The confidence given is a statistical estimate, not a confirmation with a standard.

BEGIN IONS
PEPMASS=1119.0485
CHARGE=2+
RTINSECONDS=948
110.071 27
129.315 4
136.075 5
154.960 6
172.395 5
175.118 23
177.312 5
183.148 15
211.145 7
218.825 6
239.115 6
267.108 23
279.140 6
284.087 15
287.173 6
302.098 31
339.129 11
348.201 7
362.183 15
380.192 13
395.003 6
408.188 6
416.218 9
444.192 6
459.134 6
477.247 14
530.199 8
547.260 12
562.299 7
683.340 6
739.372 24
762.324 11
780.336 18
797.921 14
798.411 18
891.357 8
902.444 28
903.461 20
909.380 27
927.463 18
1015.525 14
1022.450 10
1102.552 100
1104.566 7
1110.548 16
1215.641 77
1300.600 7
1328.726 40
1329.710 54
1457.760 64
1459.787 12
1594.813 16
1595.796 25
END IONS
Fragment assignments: {"y1 +R": 175.118, "y7": 739.372, "y8 +Y": 902.444, "y9 +L": 1015.525, "y10 +S": 1102.552, "y11 +L": 1215.641, "y12 +L": 1328.726, "y13 +E": 1457.760, "y14 +H": 1594.813, "y14++": 797.921, "b3 +EGD": 302.098, "b5 +MP": 530.199, "b7 +IH": 780.336, "b8 +E": 909.380, "b9 +L": 1022.450, "b3-H2O": 284.087, "b7-H2O": 762.324, "b8-H2O": 891.357, "precursor-NH3++": 1110.548, "int PI-CO": 183.148, "int PI": 211.145, "int HE-CO": 239.115, "int HE": 267.108, "int PIH": 348.201, "int IHE-H2O": 362.183, "int IHE": 380.192, "int PIHE": 477.247, "immonium H": 110.071, "immonium Y": 136.075}
Peptide matches:
1. EGDMPIHELLSLYGYGSTVR (prob. 99%)
Error: -0.4 ppm
Intensity explained: 72%
Backbone bonds with an ion: 11 of 19

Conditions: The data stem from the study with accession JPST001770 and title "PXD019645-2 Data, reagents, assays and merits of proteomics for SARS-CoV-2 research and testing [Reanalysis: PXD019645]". Digestion of the proteins employed trypsin. Recorded on Orbitrap Fusion Lumos.